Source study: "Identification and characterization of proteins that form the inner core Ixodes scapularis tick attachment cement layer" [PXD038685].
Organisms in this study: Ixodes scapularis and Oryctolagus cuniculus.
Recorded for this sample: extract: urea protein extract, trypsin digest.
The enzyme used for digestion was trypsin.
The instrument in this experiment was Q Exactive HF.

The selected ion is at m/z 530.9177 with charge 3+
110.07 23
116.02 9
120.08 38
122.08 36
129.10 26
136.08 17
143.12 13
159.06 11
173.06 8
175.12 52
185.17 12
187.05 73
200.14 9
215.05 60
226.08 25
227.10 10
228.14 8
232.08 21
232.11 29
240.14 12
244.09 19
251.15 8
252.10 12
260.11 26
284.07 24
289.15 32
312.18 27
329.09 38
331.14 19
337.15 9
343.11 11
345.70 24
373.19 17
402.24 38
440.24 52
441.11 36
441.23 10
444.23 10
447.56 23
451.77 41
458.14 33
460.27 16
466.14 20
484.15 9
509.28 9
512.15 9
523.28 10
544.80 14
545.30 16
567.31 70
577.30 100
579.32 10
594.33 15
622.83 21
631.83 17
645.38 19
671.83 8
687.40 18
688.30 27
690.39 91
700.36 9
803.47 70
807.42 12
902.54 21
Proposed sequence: C(cam)AN(-nh3)EAC(cam)VILHQHR
Estimated confidence: fair
Measured neutral mass: 1589.731 Da
Annotated peaks: 175.12 = y1+ +R | 312.18 = y2+ +H | 440.24 = y3+ +Q | 577.30 = y4+ +H | 289.15 = y4++ | 690.39 = y5+ +L | 345.70 = y5++ | 803.47 = y6+ +I | 402.24 = y6++ | 902.54 = y7+ +V | 451.77 = y7++ | 567.31 = y9++ +AC(cam) | 631.83 = y10++ +E | 232.08 = b2+ +C(cam)A | 329.09 = b3+ +N(-nh3) | 458.14 = b4+ +E | 523.28 = y8-NH3++ | 622.83 = y10-H2O++ | 441.11 = b4-NH3+ | 512.15 = b5-NH3+ | 232.11 = internal C(cam)V-CO | 251.15 = internal LH | 260.11 = internal C(cam)V | 331.14 = internal AC(cam)V | 373.19 = internal C(cam)VI | 444.23 = internal AC(cam)VI | 110.07 = H immonium